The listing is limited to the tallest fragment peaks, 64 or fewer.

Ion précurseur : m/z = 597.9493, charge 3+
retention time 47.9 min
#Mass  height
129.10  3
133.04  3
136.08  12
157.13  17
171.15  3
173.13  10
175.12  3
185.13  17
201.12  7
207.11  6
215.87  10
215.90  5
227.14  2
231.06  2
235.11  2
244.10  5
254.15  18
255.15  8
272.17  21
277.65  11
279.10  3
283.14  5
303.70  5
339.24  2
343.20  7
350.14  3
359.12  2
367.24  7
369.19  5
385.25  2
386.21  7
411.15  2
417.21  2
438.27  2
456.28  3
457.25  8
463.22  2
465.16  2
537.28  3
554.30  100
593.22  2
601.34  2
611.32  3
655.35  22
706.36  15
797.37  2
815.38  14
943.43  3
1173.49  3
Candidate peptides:
1. LASLAYDDQC(+57.02)TPANPR	confident, 99%
PTMs: carbamidomethylation on C10 | Molecular formula: C75H118N22O27S | Matched intensity: 86% | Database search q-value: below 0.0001 | Measured neutral mass: 1790.826 Da
Annotated peaks: C(cam) immonium (133.04), Y immonium (136.08), a(2) (157.13), internal SL-CO (173.13), y(1) (175.12), b(2) (185.13), internal SL (201.12), internal AY-CO (207.11), internal DD (231.06), internal AY (235.11), b(3)-H2O (254.15), y(2)-NH3 (255.15), b(3) (272.17), y(5)++ (277.65), internal YD (279.10), internal PAN (283.14), internal ASLA (343.20), internal AYD (350.14), internal DDQ (359.12), b(4)-H2O (367.24), y(3)-NH3 (369.19), b(4) (385.25), y(3) (386.21), b(5)-H2O (438.27), b(5) (456.28), y(4) (457.25), y(8)-H2O++ (463.22), internal AYDD (465.16), y(5)-NH3 (537.28), y(5) (554.30), b(6)-H2O (601.34), y(6) (655.35), y(7)-H2O (797.37), y(7) (815.38), y(8) (943.43), y(10) (1173.49)

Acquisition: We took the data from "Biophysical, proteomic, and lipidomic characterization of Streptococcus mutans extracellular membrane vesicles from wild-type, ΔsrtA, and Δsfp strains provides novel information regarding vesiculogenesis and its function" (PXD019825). The origin of the sample is Streptococcus mutans serotype C. Recorded for this sample: material: cytoplasmic membrane; medium: Terleckyj defined medium; genotype: srtA deletion. Protease: trypsin. Mass spectrometer: Q Exactive HF.